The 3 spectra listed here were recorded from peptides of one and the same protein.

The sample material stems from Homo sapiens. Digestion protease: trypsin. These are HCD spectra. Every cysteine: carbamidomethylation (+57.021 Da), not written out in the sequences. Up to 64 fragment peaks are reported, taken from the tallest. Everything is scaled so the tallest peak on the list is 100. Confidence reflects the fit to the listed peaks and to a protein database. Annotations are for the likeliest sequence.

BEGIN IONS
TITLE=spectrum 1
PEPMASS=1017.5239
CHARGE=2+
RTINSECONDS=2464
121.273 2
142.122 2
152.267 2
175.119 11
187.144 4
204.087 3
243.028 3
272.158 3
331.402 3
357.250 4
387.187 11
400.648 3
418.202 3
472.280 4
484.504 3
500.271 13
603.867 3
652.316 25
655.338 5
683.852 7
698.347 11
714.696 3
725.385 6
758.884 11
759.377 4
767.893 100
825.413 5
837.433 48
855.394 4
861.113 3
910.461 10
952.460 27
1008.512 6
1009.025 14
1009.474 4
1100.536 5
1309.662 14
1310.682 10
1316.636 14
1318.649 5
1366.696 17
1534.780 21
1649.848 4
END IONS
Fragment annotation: 767.893 [y14(2+)]; 837.433 [y7]; 952.460 [y8]; 652.316 [y5]; 1534.780 [y14]; 1366.696 [y12]; 1309.662 [y11]; 500.271 [b5]; 387.187 [internal TGLD]; 758.884 [y14-H2O(2+)]; 175.119 [y1]; 910.461 [y17(2+)]; 683.852 [y12(2+)]; 725.385 [b8]; 1008.512 [parent-H2O(2+)]; 825.413 [y15(2+)]; 655.338 [y11(2+)]; 759.377 [y14-NH3(2+)]; 187.144 [a2]; 472.280 [a5]; 272.158 [b3]; 418.202 [y3]
Candidates, best first:
1. ITGLDPAGPLFN[+0.9840]GKPHQDR, 0.99

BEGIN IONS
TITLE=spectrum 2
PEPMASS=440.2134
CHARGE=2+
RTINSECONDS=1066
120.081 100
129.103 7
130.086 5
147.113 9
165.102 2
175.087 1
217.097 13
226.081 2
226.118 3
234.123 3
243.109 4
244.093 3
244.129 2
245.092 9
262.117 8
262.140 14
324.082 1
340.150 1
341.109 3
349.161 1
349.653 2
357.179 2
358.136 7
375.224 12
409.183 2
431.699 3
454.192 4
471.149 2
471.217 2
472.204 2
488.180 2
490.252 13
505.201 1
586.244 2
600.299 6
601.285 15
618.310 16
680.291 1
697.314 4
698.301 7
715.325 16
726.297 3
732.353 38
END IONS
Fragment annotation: 120.081 [immonium F]; 732.353 [y6]; 618.310 [y5]; 715.325 [y6-NH3]; 601.285 [y5-NH3]; 262.140 [y2]; 490.252 [y4]; 375.224 [y3]; 147.113 [y1]; 245.092 [b2-NH3]; 262.117 [b2]; 129.103 [y1-H2O]; 358.136 [internal NQD]; 600.299 [y5-H2O]; 130.086 [y1-NH3]; 243.109 [internal NQ]; 244.093 [internal QD]; 431.699 [parent-NH3(2+)]; 234.123 [a2]; 244.129 [y2-H2O]; 488.180 [b4-NH3]; 472.204 [internal QDLD]; 471.217 [internal NQDL]; 357.179 [internal QDL]; 505.201 [b4]
Candidates, best first:
1. FNQDLDK, 0.99

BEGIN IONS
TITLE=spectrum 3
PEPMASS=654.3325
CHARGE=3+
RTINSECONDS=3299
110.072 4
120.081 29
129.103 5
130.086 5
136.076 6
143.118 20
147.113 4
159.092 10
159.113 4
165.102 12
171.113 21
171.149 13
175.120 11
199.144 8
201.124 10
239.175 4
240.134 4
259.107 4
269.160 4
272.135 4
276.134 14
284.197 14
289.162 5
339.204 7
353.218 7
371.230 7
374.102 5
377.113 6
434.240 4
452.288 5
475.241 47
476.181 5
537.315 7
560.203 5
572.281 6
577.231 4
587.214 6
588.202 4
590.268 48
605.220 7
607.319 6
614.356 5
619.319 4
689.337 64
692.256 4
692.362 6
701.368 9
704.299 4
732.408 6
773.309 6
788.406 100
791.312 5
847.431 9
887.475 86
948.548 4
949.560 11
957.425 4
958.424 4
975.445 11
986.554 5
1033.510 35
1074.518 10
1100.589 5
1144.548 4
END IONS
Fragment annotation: 788.406 [y6]; 887.475 [y7]; 689.337 [y5]; 590.268 [y4]; 475.241 [y3]; 171.113 [b2]; 143.118 [a2]; 284.197 [b3]; 171.149 [internal VV-CO]; 975.445 [b9]; 175.120 [y1]; 1074.518 [b10]; 159.092 [immonium W]; 201.124 [internal LS]; 199.144 [internal VV]; 353.218 [b4-H2O]; 371.230 [b4]; 377.113 [internal DM[+15.9949]N]; 476.181 [internal DM[+15.9949]NV]; 452.288 [b5-H2O]; 289.162 [y2]; 1100.589 [y9]; 958.424 [b9-NH3]; 272.135 [y2-NH3]
Candidates, best first:
1. GLLSVEDM[+15.9949]NVVVVDWNR, 0.99

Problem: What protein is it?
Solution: Lipase member H (LIPH, Q8WWY8).

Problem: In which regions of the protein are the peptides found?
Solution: GLLSVEDMNVVVVDWNR (94-110), ITGLDPAGPLFNGKPHQDR (174-192), FNQDLDK (382-388).

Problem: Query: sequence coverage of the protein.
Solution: 10% of the protein: 43 of 451 residues.